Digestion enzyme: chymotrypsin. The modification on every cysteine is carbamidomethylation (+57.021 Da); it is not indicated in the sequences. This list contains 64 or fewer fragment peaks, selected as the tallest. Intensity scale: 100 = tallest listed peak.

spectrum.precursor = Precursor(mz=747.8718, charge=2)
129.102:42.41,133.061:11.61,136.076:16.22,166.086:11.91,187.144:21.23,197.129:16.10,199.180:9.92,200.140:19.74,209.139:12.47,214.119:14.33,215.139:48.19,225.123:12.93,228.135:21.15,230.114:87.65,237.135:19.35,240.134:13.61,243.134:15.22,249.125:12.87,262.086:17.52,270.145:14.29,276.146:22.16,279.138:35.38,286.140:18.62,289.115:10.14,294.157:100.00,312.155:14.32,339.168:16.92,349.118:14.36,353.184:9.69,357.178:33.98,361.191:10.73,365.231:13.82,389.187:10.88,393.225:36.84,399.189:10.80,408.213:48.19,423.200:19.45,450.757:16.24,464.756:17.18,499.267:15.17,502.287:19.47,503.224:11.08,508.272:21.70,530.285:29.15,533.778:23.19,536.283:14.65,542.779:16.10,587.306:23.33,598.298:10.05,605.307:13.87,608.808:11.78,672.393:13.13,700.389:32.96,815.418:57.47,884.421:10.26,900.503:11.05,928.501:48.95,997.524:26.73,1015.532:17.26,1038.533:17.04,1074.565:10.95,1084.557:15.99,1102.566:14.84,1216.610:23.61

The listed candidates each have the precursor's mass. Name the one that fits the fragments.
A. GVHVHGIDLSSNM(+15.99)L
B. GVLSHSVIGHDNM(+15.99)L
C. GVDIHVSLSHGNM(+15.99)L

A - GVHVHGIDLSSNM(+15.99)L.

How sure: firm, 99%
Fragment ions:
* 279.138 = y(2)+
* 294.157 = b(3)+
* 393.225 = b(4)+
* 530.285 = b(5)+
* 587.306 = b(6)+
* 700.389 = b(7)+
* 815.418 = b(8)+
* 408.213 = b(8)++
* 928.501 = b(9)+
* 464.756 = b(9)++
* 1015.532 = b(10)+
* 508.272 = b(10)++
* 1102.566 = b(11)+
* 1216.610 = b(12)+
* 608.808 = b(12)++
* 215.139 = y(2)-CH4SO+
* 276.146 = b(3)-H2O+
* 997.524 = b(10)-H2O+
* 499.267 = b(10)-H2O++
* 1084.557 = b(11)-H2O+
* 542.779 = b(11)-H2O++
* 129.102 = a(2)+
* 365.231 = a(4)+
* 502.287 = a(5)+
* 672.393 = a(7)+
* 900.503 = a(9)+
* 1074.565 = a(11)+
* 209.139 = int(VH-CO)
* 237.135 = int(VH)
* 262.086 = int(NM(+15.99))
* 286.140 = int(GID)
* 289.115 = int(SSN)
* 349.118 = int(SNM(+15.99))
* 423.200 = int(HGID)